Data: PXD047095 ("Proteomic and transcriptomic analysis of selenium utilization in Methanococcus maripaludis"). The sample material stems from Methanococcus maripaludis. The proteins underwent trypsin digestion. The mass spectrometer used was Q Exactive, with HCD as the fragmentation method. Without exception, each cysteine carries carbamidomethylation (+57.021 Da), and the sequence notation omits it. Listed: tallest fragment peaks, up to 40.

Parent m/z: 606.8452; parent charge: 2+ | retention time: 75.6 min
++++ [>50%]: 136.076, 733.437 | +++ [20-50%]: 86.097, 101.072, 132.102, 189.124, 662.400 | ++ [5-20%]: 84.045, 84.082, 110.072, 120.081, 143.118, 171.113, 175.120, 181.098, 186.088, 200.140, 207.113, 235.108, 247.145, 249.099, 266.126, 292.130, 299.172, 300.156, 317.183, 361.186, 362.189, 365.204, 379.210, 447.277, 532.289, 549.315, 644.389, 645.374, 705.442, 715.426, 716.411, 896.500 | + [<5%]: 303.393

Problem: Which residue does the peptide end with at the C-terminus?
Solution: Leucine or isoleucine, symbol L/I.

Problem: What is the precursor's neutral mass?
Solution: 1211.676 Da, i.e. (m/z − 1.00728) × 2.

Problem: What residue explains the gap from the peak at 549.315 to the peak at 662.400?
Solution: The difference is 113.085, which corresponds to leucine or isoleucine (L/I), residue mass 113.084.

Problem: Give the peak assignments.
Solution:
132.102 y1 +L
189.124 y2 +G
317.183 y3 +Q
266.126 b2 +QH
379.210 b3 +L
549.315 b5 +LG
662.400 b6 +L
733.437 b7 +A
896.500 b8 +Y
171.113 y2-H2O
299.172 y3-H2O
300.156 y3-NH3
249.099 b2-NH3
532.289 b5-NH3
644.389 b6-H2O
645.374 b6-NH3
715.426 b7-H2O
716.411 b7-NH3
101.072 a1
705.442 a7
186.088 int(QG)
207.113 int(AY-CO)
235.108 int(AY)
292.130 int(YQ)
84.045 imm. Q-NH3
86.097 imm. L/I
110.072 imm. H
136.076 imm. Y

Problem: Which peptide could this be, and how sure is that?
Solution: QHLLGLAYQGL (0.99)

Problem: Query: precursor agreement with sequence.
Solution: Theory gives m/z 606.8404; the error is then +7.9 ppm.

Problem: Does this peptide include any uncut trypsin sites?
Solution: No missed sites.

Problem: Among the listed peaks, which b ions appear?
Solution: b2, b3, b5, b6, b7 and b8.

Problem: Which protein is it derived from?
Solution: Methyl-coenzyme M reductase subunit beta (HNP88_001639, A0A7J9NPS6), residues 236 to 246; number of other genes with the same peptide: 6.